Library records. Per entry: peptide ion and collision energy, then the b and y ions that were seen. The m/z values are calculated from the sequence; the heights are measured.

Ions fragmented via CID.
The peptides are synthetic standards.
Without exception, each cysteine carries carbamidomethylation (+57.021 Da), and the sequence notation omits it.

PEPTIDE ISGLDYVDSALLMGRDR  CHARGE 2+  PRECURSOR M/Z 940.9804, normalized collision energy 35
[290.146, 1] "y2"
[371.229, 1] "b4"
[446.247, 1] "y3"
[466.261, 1] "y8++"
[486.256, 5] "b5"
[503.268, 1] "y4"
[509.777, 26] "y9++"
[567.290, 3] "y10++"
[634.309, 2] "y5"
[649.319, 3] "b6"
[698.356, 100] "y12++"
[747.393, 4] "y6"
[748.388, 4] "b7"
[755.870, 6] "y13++"
[796.411, 2] "b15++"
[812.412, 2] "y14++"
[840.922, 10] "y15++"
[853.925, 1] "b16++"
[860.477, 2] "y7"
[863.415, 13] "b8"
[884.438, 5] "y16++"
[950.447, 1] "b9"
[1018.546, 35] "y9"
[1021.484, 1] "b10"
[1133.573, 3] "y10"
[1134.568, 2] "b11"
[1232.642, 1] "y11"
[1247.652, 1] "b12"
[1378.692, 3] "b13"
[1395.705, 1] "y12"
[1435.714, 1] "b14"
[1510.732, 1] "y13"
[1591.815, 2] "b15"
[1623.816, 1] "y14"
[1680.837, 1] "y15"
[1706.842, 15] "b16"

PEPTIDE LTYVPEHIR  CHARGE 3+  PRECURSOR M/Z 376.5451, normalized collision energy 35
[175.119, 2] "y1"
[213.135, 1] "y3++"
[215.139, 20] "b2"
[288.203, 1] "y2"
[326.182, 32] "y5++"
[375.716, 1] "y6++"
[378.202, 1] "b3"
[420.716, 1] "b7++"
[425.262, 1] "y3"
[457.248, 100] "y7++"
[477.258, 1] "b8++"
[477.271, 1] "b4"
[507.772, 33] "y8++"
[554.305, 1] "y4"
[574.324, 1] "b5"
[651.357, 21] "y5"
[703.366, 1] "b6"
[750.426, 1] "y6"
[840.425, 1] "b7"

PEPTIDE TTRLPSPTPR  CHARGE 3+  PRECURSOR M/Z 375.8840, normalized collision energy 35
[136.589, 1] "y2++"
[175.119, 10] "y1"
[180.106, 1] "b3++"
[187.113, 1] "y3++"
[203.103, 11] "b2"
[235.640, 65] "y4++"
[236.648, 14] "b4++"
[272.172, 25] "y2"
[279.156, 1] "y5++"
[285.174, 14] "b5++"
[327.682, 8] "y6++"
[328.690, 98] "b6++"
[359.204, 4] "b3"
[373.219, 1] "y3"
[377.216, 1] "b7++"
[384.224, 2] "y7++"
[427.740, 13] "b8++"
[462.275, 32] "y8++"
[470.272, 100] "y4"
[472.288, 15] "b4"
[476.267, 1] "b9++"
[512.799, 15] "y9++"
[557.304, 7] "y5"
[569.341, 1] "b5"
[654.357, 1] "y6"
[656.373, 29] "b6"
[753.425, 1] "b7"
[767.441, 1] "y7"
[854.473, 1] "b8"

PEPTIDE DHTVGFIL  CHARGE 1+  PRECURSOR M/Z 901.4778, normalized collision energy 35
[253.093, 1] "b2"
[354.141, 4] "b3"
[392.254, 1] "y3"
[449.276, 1] "y4"
[453.209, 6] "b4"
[510.231, 5] "b5"
[548.344, 2] "y5"
[649.392, 5] "y6"
[657.299, 50] "b6"
[770.383, 100] "b7"
[786.451, 5] "y7"

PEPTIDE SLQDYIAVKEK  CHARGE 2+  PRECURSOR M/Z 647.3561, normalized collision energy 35
[201.123, 8] "b2"
[276.155, 15] "y2"
[287.682, 1] "y5++"
[329.182, 7] "b3"
[344.224, 1] "y6++"
[404.250, 46] "y3"
[425.755, 13] "y7++"
[444.209, 23] "b4"
[483.269, 1] "y8++"
[503.319, 40] "y4"
[509.782, 1] "b9++"
[547.298, 96] "y9++"
[574.303, 100] "b10++"
[574.356, 100] "y5"
[603.840, 23] "y10++"
[607.272, 15] "b5"
[687.440, 61] "y6"
[720.356, 10] "b6"
[791.393, 12] "b7"
[850.503, 85] "y7"
[890.462, 13] "b8"
[965.530, 87] "y8"
[1018.557, 1] "b9"
[1093.589, 47] "y9"
[1147.599, 13] "b10"
[1206.673, 1] "y10"

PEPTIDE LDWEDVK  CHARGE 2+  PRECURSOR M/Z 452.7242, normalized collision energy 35
[147.113, 2] "y1"
[229.118, 33] "b2"
[246.181, 25] "y2"
[338.669, 4] "y5++"
[361.208, 4] "y3"
[396.182, 1] "y6++"
[415.198, 4] "b3"
[490.251, 10] "y4"
[544.240, 2] "b4"
[659.267, 26] "b5"
[676.330, 100] "y5"
[758.336, 3] "b6"
[791.357, 21] "y6"